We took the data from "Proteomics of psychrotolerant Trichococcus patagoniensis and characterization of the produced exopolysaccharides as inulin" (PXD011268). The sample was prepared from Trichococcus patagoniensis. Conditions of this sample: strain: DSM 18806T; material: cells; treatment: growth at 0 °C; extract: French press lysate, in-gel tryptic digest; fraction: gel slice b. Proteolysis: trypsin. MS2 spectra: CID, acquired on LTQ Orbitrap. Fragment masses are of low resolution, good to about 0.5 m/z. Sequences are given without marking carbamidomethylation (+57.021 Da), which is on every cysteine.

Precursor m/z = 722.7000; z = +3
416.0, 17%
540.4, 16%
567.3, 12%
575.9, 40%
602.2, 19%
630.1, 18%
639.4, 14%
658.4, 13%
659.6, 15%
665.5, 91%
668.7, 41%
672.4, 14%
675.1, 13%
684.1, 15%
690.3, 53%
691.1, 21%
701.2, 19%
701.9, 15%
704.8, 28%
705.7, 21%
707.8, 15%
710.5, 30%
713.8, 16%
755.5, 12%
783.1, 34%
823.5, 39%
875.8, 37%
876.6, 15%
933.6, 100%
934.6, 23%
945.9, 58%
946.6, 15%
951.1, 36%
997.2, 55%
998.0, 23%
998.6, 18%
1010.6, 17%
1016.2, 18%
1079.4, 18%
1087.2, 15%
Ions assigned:
| m/z | ion |
|---|---|
| 710.5 | y6 |
| 823.5 | y7 |
| 951.1 | y8 |
| 1079.4 | y9 |
| 540.4 | y9++ |
| 575.9 | y10++ |
| 668.7 | y12++ |
| 783.1 | y14++ |
| 875.8 | y15++ |
| 933.6 | y16++ |
| 997.2 | y17++ |
| 665.5 | y17+++ |
| 416.0 | b4 |
| 602.2 | b5 |
| 701.2 | b6 |
| 1016.2 | b9 |
| 1087.2 | b10 |
| 672.4 | b12++ |
| 945.9 | b17++ |
| 1010.6 | b18++ |
Ranked matches:
  TAKDWVEGEAKQIAYAEEK - 99%
Mods: none
Monoisotopic mass: 2165.0641 Da
Error: +6.5 ppm
Intensity explained: 66%
Bond coverage: 13 of 18
Protein match: Ribonucleoside-triphosphate reductase class III catalytic subunit (C8U37_11194, A0A2T5IJN1)
Protein positions: 271-289